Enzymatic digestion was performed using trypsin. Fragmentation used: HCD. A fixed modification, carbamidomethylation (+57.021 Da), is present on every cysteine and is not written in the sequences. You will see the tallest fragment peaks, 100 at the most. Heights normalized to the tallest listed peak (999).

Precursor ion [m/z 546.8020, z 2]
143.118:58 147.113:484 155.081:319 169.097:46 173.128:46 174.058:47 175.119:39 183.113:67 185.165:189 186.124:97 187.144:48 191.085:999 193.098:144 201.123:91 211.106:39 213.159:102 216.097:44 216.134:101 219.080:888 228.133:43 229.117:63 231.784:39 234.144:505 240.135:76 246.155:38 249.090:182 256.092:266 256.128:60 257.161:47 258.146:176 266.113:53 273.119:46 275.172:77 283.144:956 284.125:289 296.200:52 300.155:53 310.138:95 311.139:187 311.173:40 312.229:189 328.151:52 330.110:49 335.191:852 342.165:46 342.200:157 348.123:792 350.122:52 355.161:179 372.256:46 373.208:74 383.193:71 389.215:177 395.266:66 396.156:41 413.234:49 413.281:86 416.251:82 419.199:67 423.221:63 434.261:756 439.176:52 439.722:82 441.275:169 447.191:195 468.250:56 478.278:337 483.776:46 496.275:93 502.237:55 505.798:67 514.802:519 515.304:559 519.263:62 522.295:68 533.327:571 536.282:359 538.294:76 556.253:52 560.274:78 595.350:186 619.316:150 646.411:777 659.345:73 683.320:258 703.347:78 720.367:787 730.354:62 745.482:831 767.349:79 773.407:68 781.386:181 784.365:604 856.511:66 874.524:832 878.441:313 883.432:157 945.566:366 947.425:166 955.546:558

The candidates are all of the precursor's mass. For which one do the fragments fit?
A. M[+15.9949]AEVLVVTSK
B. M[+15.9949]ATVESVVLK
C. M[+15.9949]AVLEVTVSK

Answer: A
Matched b and y ion counts: 14 for A, 5 for B and 9 for C.

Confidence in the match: high, 99%
Assigned peaks: 147.113 y1 +K | 234.144 y2 +S | 335.191 y3 +T | 434.261 y4 +V | 533.327 y5 +V | 646.411 y6 +L | 745.482 y7 +V | 874.524 y8 +E | 945.566 y9 +A | 219.080 b2 +M[+15.9949]A | 348.123 b3 +E | 447.191 b4 +V | 560.274 b5 +L | 659.345 b6 +V | 216.134 y2-H2O | 416.251 y4-H2O | 856.511 y8-H2O | 155.081 b2-CH4SO | 284.125 b3-CH4SO | 330.110 b3-H2O | 383.193 b4-CH4SO | 496.275 b5-CH4SO | 191.085 a2 | 419.199 a4 | 514.802 precursor-CH4SO^2+ | 538.294 precursor-NH3^2+ | 173.128 int(VT-CO) | 183.113 int(VT-H2O) | 185.165 int(VL-CO) | 201.123 int(VT) | 211.106 int(EV-H2O) | 213.159 int(VL) | 229.117 int(EV) | 300.155 int(AEV) | 312.229 int(VLV) | 342.200 int(EVL) | 515.304 precursor-CH4SO^2+ M+1